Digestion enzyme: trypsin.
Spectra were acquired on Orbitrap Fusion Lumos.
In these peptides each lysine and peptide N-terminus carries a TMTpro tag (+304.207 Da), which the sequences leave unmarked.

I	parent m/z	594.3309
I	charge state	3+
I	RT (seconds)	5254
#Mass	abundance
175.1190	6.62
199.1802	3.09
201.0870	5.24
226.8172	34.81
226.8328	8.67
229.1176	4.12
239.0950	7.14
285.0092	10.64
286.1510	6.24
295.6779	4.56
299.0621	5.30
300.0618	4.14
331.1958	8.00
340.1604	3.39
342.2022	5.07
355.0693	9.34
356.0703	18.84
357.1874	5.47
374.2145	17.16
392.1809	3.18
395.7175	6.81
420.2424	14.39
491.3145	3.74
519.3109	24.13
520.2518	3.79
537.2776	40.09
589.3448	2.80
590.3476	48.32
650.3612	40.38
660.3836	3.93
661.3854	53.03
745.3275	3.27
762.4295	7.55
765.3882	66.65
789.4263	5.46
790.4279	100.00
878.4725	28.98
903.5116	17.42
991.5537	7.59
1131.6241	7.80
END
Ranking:
1) DVAAELLDIYAQR [99%]
PTMs: only the fixed ones
Formula: C73[13C]7H130N18[15N]2O25
Theoretical neutral mass: 1779.9692 Da
Intensity explained: 79%
Cleavages seen: 11 of 12
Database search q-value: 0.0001
Order taken from the database: A11-Q12
Fragment matches: b5 at 790.4279, y6 at 765.3882, b4 at 661.3854, b3 at 590.3476, y5 at 650.3612, y4 at 537.2776, y7 at 878.4725, b2 at 519.3109, b6 at 903.5116, y3 at 374.2145, b1 at 420.2424, b8 at 1131.6241, y8 at 991.5537, a5 at 762.4295, y1 at 175.1190, y2-NH3 at 286.1510, y3-NH3 at 357.1874, internal-AE at 201.0870, internal-LLD at 342.2022, internal-LD at 229.1176, y4-NH3 at 520.2518, a2 at 491.3145, internal-DIY at 392.1809